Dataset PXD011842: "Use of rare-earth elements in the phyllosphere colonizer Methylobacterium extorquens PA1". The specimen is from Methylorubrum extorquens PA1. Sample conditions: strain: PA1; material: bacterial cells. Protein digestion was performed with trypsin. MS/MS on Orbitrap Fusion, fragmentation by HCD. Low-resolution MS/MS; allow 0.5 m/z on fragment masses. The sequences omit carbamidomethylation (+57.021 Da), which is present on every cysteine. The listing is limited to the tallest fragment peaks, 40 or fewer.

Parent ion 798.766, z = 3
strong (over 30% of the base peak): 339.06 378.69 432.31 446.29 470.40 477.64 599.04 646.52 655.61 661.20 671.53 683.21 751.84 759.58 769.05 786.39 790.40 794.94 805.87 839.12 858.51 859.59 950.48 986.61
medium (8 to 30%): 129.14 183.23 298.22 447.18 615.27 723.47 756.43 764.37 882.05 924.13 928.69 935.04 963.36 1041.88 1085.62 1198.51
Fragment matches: 339.06: b(4), 446.29: y(4), 470.40: b(5), 599.04: b(12)^2+, 646.52: y(6), 655.61: b(13)^2+, 683.21: b(7), 759.58: y(7), 764.37: y(14)^2+, 769.05: b(15)^2+, 858.51: y(8), 859.59: y(8) isotope, 950.48: b(10)-H2O, 963.36: y(18)^2+, 1085.62: y(10), 1198.51: y(11)
Peptide call: (-17.03)-QGVAMGRPSTIDLQVVIAEGTLR
Estimated confidence: 90%
Molecular formula: C103H176N30O33S
Theoretical neutral mass: 2393.2737 Da
Bonds covered: 10 of 22